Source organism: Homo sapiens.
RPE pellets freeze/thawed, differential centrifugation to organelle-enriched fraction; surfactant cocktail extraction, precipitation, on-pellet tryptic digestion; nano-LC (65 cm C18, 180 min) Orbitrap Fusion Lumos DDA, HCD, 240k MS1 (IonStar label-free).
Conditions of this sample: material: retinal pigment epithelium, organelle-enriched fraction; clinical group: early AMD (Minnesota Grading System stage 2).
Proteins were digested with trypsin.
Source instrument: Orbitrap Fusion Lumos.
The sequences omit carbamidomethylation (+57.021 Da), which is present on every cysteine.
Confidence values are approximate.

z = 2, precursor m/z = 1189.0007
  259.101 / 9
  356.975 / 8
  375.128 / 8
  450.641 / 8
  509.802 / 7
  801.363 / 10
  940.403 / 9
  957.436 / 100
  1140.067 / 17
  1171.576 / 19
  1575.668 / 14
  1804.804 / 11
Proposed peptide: GEQCVDIDECTIPPYCHQR (60%); another sequence or form (40%)
Precursor neutral mass: 2375.987 Da
Peak annotations: {"y7": 957.44, "y9": 1171.58, "y12": 1575.67, "y7-17": 940.40}